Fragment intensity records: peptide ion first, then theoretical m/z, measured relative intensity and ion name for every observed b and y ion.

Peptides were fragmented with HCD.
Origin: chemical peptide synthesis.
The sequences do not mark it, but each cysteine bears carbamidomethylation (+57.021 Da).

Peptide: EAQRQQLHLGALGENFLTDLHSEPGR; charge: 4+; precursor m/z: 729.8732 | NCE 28
(175.119 | 109) "y1", (232.140 | 37) "y2", (329.193 | 646) "y3", (341.667 | 389) "y6(2+)", (371.186 | 63) "b6(2+)", (398.209 | 293) "y7(2+)", (427.728 | 49) "b7(2+)", (455.723 | 86) "y8(2+)"
(458.236 | 173) "y4", (496.257 | 1000) "b8(2+)", (506.246 | 128) "y9(2+)", (511.271 | 27) "b14(3+)", (545.268 | 814) "y5", (552.799 | 427) "b9(2+)", (562.281 | 34) "y15(3+)", (562.788 | 90) "y10(2+)"
(581.310 | 294) "b10(2+)", (598.308 | 55) "b16(3+)", (613.305 | 40) "b5", (616.828 | 452) "b11(2+)", (636.323 | 84) "y11(2+)", (642.662 | 22) "y18(3+)", (669.685 | 48) "b18(3+)", (673.370 | 322) "b12(2+)"
(682.327 | 692) "y6", (688.348 | 100) "y19(3+)", (693.344 | 128) "y12(2+)", (701.881 | 140) "b13(2+)", (741.364 | 163) "b6", (757.865 | 75) "y13(2+)", (766.402 | 255) "b14(2+)", (786.376 | 271) "y14(2+)"
(791.408 | 104) "b21(3+)", (795.411 | 223) "y7", (811.415 | 45) "y22(3+)", (820.419 | 48) "b22(3+)", (823.424 | 678) "b15(2+)", (842.918 | 174) "y15(2+)", (854.448 | 467) "b7", (863.433 | 103) "b23(3+)"
(863.449 | 103) "y23(3+)", (878.437 | 82) "y16(2+)", (896.958 | 430) "b16(2+)", (906.947 | 409) "y17(2+)", (910.438 | 272) "y8", (953.500 | 107) "b17(2+)", (963.489 | 190) "y18(2+)", (991.507 | 142) "b8"
(1004.024 | 33) "b18(2+)", (1011.485 | 446) "y9", (1032.019 | 64) "y19(2+)", (1061.537 | 351) "b19(2+)", (1088.561 | 35) "y20(2+)", (1104.591 | 64) "b9", (1124.569 | 159) "y10", (1271.638 | 39) "y11"
(1385.681 | 32) "y12", (1514.723 | 20) "y13"

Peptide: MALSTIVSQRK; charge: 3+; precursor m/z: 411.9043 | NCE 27
(147.113 | 28) "y1", (203.085 | 278) "b2", (216.140 | 4) "y3(2+)", (259.656 | 34) "y4(2+)", (303.214 | 28) "y2", (309.190 | 84) "y5(2+)", (316.169 | 50) "b3", (365.732 | 102) "y6(2+)"
(403.201 | 8) "b4", (416.256 | 240) "y7(2+)", (431.272 | 79) "y3", (459.772 | 679) "y8(2+)", (504.249 | 24) "b5", (516.314 | 871) "y9(2+)", (518.305 | 682) "y4", (551.833 | 1000) "y10(2+)"
(617.373 | 758) "y5", (730.457 | 196) "y6", (831.505 | 127) "y7", (918.537 | 230) "y8"

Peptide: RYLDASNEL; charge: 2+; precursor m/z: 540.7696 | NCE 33
(132.102 | 360) "y1", (261.145 | 40) "y2", (274.645 | 25) "b4(2+)", (310.164 | 22) "b5(2+)", (320.172 | 76) "b2", (353.680 | 20) "b6(2+)", (375.187 | 12) "y3", (410.701 | 8) "b7(2+)"
(433.256 | 234) "b3", (475.222 | 138) "b8(2+)", (548.283 | 1000) "b4", (619.320 | 759) "b5", (706.352 | 495) "b6", (820.395 | 979) "b7", (949.437 | 444) "b8"

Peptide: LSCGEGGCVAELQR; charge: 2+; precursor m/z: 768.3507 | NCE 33
(175.119 | 231) "y1", (201.123 | 78) "b2", (303.178 | 220) "y2", (361.154 | 30) "b3", (416.262 | 383) "y3", (418.175 | 32) "b4", (545.304 | 277) "y4", (547.218 | 41) "b5"
(588.277 | 22) "y11(2+)", (604.240 | 10) "b6", (616.341 | 583) "y5", (661.261 | 20) "b7", (668.293 | 100) "y12(2+)", (711.809 | 27) "y13(2+)", (715.410 | 280) "y6", (821.292 | 13) "b8"
(875.440 | 203) "y7", (920.360 | 17) "b9", (932.462 | 304) "y8", (989.483 | 1000) "y9", (1118.526 | 239) "y10", (1120.440 | 15) "b11", (1175.547 | 621) "y11", (1335.578 | 110) "y12"
(1422.610 | 48) "y13"